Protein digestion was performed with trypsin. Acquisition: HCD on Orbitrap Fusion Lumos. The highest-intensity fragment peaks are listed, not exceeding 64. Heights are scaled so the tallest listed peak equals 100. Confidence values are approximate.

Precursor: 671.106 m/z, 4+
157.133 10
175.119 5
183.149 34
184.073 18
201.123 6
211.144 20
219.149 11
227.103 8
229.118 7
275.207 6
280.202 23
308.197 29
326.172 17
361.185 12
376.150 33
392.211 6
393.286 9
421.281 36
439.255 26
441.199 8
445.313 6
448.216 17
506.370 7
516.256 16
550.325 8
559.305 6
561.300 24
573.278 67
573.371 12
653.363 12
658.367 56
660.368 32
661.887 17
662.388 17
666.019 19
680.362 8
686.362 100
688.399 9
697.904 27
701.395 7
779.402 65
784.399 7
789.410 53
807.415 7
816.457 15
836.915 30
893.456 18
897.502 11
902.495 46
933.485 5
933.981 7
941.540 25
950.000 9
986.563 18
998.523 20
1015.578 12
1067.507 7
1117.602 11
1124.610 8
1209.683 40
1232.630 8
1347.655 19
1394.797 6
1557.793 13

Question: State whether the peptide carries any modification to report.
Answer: No, none to report.

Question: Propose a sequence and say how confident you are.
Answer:
1) RFPDGIPLLDPIDDMGIQDQGLKK - 99%

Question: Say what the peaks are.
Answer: {"275.207": "y2", "326.172": "internal LDP", "392.211": "b7++", "439.255": "internal PLLD", "441.199": "internal DPID", "445.313": "y4", "516.256": "b4", "559.305": "y10++", "573.278": "b5", "573.371": "y5", "658.367": "a6", "666.019": "y18+++", "686.362": "b6", "688.399": "y6", "779.402": "y14++", "816.457": "y7", "836.915": "y15++", "893.456": "y16++", "933.485": "b17++", "933.981": "b17++ isotope", "950.000": "y17++", "986.563": "y9", "998.523": "y18++", "1117.602": "y10", "1124.610": "b10", "1232.630": "y11", "1347.655": "y12", "1557.793": "y14"}

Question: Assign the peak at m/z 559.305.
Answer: The peak at m/z 559.305 is y10++: the last 10 residues (MGIQDQGLKK), charge 2+.

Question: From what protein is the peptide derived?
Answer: Exosome RNA helicase MTR4 (MTREX, P42285), residues 769 to 792.

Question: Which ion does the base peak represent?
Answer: Ion b6 is the peak at m/z 686.362: the first 6 residues (RFPDGI), charge 1+.

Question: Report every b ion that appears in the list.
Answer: b4, b5, b6, b7, b10 and b17.